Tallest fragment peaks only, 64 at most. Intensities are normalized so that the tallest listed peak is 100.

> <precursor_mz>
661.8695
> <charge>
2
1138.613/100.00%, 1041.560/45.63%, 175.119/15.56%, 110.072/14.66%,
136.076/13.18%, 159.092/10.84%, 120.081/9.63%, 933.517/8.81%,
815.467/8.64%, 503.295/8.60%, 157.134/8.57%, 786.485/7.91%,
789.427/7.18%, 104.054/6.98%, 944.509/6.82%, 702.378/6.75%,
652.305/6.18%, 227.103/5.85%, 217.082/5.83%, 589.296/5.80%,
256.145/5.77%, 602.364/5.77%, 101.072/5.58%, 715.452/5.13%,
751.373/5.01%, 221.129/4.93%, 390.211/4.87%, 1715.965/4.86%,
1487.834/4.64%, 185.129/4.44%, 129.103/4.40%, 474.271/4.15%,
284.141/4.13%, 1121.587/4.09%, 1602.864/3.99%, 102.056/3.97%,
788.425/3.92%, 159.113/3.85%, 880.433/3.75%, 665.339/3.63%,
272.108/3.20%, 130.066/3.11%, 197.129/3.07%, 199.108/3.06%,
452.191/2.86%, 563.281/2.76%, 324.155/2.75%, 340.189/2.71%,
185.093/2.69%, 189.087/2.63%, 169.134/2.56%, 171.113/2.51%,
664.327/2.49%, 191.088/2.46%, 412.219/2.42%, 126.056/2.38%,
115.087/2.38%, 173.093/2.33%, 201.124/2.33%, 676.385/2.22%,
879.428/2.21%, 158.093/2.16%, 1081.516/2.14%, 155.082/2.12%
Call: ALPPELLDEVAR (very high)
Elemental formula: C59H99N15O19
Theoretical neutral mass: 1321.7242 Da
Mass error: +0.2 ppm
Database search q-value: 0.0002
Protein match: Phosphoesterase (SRIMR7_08365, A0ABY3YWR2)
Residues: 12-23
Neutral mass: 1321.724 Da
Peak identities:
- 102.056: imm E
- 157.134: a_2
- 158.093: y_1-NH3
- 171.113: internal VA
- 175.119: y_1
- 185.129: b_2
- 199.108: internal PE-CO
- 227.103: internal PE
- 324.155: internal PPE
- 340.189: internal PEL
- 474.271: y_4
- 589.296: y_5
- 702.378: y_6
- 815.467: y_7
- 944.509: y_8
- 1041.560: y_9
- 1121.587: y_10-NH3
- 1138.613: y_10

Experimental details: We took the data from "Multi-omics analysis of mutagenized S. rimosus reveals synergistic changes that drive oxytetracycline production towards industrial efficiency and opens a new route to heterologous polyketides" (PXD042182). The sample comes from Streptomyces rimosus subsp. rimosus. Sample details: material: cells. The protease used was trypsin. The data come from Q Exactive HF. Fragments with a clear isotope pattern were recalculated as singly charged ions.